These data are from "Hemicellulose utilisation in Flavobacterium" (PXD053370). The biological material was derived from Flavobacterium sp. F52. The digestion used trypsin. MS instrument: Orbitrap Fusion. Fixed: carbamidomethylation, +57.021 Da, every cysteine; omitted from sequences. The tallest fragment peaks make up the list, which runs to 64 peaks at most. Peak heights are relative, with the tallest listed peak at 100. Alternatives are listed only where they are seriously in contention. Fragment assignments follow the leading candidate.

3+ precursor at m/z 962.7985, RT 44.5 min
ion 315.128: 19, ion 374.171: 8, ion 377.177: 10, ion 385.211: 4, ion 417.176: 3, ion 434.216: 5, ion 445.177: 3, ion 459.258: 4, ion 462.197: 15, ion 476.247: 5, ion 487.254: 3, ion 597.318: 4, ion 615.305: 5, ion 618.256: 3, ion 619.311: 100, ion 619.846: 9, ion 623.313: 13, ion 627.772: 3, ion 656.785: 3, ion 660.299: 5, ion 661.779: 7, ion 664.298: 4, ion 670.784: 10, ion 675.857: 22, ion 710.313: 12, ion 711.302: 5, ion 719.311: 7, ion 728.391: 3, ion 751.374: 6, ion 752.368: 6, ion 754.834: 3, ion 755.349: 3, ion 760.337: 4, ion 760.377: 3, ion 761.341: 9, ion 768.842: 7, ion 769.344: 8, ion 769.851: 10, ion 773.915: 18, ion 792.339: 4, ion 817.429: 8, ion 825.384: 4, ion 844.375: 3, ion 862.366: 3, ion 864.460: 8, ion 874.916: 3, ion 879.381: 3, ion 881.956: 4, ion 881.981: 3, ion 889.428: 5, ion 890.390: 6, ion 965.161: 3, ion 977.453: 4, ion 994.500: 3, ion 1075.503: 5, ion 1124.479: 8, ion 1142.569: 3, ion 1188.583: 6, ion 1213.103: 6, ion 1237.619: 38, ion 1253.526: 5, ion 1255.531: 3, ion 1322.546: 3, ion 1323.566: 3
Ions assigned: b3 at 315.128; EFP internal at 374.171; y3 at 377.177; b4-NH3 at 445.177; b4 at 462.197; y4 at 476.247; LPFE internal at 487.254; y10++ at 619.311; y5 at 623.313; b6 at 660.299; y11++ at 675.857; y6 at 751.374; b7 at 761.341; y13++ at 773.915; y14++ at 817.429; y7 at 864.460; y15++ at 881.956; b8 at 890.390; b10 at 1124.479; y21++ at 1213.103; y10 at 1237.619; b11 at 1253.526; b12-H2O at 1322.546
Best candidate: ANEFPTTEYAESPVLPFEIQFVSDR
Match confidence: 0.90
Runners-up: ANEFPTTEYEASPVLPFEIQFVSDR [0.05]
Modified residues: none
Calculated monoisotopic mass: 2885.3760 Da
Precursor error: -0.8 ppm
Matched intensity: 62%
Bond coverage: 15 of 24
Precursor neutral mass: 2885.374 Da